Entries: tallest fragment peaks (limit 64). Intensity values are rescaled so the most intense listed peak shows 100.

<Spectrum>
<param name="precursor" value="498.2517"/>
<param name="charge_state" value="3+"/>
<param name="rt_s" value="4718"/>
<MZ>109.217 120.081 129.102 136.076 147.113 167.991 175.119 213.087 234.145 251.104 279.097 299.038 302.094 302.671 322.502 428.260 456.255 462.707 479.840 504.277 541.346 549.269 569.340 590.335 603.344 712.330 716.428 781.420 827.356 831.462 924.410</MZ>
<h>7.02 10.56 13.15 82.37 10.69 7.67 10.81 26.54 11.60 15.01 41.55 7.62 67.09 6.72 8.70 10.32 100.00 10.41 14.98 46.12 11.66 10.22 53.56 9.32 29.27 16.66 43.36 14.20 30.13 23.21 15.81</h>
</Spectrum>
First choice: GRLEIPDYWESK
Confidence: 99%
Other candidates: none close
Modifications: none
Intensity explained: 62%
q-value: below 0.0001
Protein: Oxidoreductase (BSQ49_08400, A0A3Q8CMA5)
Taxon: Liquorilactobacillus hordei
Order taken from the database: G1-E4, W9-E10
Peak assignments: y1 (147.11), y2 (234.15), y4 (549.27), y5 (712.33), y6 (827.36), y7 (924.41), y7(2+) (462.71), b4 (456.26), b5 (569.34), b7 (781.42), y1-H2O (129.10), a4 (428.26), a5 (541.35), internal PD (213.09), internal DY-CO (251.10), internal DY (279.10), imm. Y (136.08)

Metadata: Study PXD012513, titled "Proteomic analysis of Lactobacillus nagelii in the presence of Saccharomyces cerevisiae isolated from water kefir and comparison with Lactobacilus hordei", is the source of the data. Cultures TCA-precipitated, acetone washed, urea lysis with glass-bead disruption, DTT reduction, chloroacetamide alkylation, trypsin digestion, C18 desalting; nanoLC C18 120 min gradient on Q Exactive HF, data-dependent HCD, label-free. Conditions of this sample: organism: Liquorilactobacillus hordei; strain: TMW 1.1822; material: whole culture cells; treatment: none (single culture); time: 10 hour; medium: water kefir medium. Protease: trypsin. MS instrument: Q Exactive HF | fragmentation: HCD.